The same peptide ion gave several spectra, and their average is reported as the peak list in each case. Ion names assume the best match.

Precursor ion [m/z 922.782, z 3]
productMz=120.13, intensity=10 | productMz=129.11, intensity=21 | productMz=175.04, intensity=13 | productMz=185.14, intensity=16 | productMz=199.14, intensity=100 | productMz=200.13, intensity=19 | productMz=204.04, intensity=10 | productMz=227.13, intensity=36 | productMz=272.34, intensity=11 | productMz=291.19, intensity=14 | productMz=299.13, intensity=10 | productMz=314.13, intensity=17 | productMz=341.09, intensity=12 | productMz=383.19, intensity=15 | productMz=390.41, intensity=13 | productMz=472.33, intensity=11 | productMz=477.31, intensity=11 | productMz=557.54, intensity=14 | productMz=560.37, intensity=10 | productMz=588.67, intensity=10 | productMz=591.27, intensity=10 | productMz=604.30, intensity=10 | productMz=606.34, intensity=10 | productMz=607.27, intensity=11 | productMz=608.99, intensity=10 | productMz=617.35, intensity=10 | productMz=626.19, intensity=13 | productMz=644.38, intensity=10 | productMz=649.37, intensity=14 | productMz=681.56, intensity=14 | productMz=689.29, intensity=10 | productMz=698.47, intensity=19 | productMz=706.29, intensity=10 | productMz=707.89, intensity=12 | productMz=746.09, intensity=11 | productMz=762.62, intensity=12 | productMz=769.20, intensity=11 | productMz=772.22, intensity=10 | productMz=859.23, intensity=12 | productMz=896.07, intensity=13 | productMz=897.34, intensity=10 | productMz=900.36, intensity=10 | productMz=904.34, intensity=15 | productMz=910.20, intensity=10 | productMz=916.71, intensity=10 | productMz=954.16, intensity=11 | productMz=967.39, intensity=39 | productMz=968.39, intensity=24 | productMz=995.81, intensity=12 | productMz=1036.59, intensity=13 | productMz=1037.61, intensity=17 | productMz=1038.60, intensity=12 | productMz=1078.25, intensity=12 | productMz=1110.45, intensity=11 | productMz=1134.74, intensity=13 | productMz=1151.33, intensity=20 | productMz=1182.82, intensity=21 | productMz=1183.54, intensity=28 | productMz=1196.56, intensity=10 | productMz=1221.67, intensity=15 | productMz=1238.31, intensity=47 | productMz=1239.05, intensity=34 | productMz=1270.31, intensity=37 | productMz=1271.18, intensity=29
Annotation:
204.04  y2 +GK
291.19  y3 +S
390.41  y4 +V
477.31  y5 +S
606.34  y6 +E
769.20  y7 +Y
967.39  y9 +PT
1270.31  y24(2+)
227.13  b2 +II
314.13  b3 +S
859.23  b8
900.36  b17(2+)
1238.31  b23(2+)
129.11  y1-18
383.19  b4-18
199.14  a2
1183.54  y22(2+) or a12
968.39  y9 iso1
Possible identities: {"IISSPLTM[+15.9949]ASHGN[+0.9840]VLNM[+15.9949]PTYESVSGK": "low", "IISSPLTM[+15.9949]ASHGNVLN[+0.9840]M[+15.9949]PTYESVSGK": "low"}

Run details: Sample from Zea mays. Fragmentation | HCD. Fragment masses are of low resolution, good to about 0.5 m/z.